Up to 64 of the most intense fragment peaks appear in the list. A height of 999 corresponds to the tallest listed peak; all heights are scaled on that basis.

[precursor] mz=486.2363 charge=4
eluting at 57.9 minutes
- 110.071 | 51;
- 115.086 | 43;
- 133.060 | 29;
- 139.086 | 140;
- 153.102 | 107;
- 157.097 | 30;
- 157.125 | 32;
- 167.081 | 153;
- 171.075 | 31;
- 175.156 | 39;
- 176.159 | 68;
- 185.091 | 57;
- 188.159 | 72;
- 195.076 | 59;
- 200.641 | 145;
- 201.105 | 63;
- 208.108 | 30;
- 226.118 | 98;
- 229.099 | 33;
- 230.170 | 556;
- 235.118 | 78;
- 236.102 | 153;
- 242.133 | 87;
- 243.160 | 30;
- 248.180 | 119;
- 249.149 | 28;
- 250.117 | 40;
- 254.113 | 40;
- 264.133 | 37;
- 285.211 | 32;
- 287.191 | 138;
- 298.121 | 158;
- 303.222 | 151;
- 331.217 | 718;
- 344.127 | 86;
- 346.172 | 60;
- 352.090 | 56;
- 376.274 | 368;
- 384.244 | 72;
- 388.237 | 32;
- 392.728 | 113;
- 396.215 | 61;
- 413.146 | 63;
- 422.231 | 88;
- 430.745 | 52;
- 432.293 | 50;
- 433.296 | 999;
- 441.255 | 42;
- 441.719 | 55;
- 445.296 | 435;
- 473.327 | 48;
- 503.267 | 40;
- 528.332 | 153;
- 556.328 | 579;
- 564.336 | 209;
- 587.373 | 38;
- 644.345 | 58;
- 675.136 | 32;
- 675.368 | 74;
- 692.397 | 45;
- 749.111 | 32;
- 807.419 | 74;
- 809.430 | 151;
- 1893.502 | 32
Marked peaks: 157.10 (internal PS-CO), 167.08 (internal PS-H2O), 185.09 (internal PS), 201.11 (internal PM-CO), 226.12 (internal PQ), 229.10 (internal PM), 230.17 (intact tag), 303.22 (a1), 331.22 (b1), 344.13 (internal PMD), 352.09 (internal PSS[+79.9663]), 376.27 (y1), 433.30 (y2), 528.33 (a3), 556.33 (b3), 564.34 (y3), 675.37 (y4-NH3), 692.40 (y4), 807.42 (y5), 809.43 (b6-H3PO4)
Interpretation: [+229.1629]-TPQPSS[+79.9663]PMDQMGK[+229.1629]
Confidence: 75%
Not ruled out: [+229.1629]-TPQPS[+79.9663]SPMDQMGK[+229.1629], 25%
Localization is not certain.
Source protein: AT-rich interactive domain-containing protein 1A (ARID1A, O14497)

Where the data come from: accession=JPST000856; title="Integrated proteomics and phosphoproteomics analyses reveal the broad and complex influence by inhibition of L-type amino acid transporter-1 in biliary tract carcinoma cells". Organism: Homo sapiens. The sample: strain: KKU-213; material: biliary tract cancer cells; extract: IMAC phosphopeptide enrichment. Protein cleavage by trypsin. MS instrument: Q Exactive.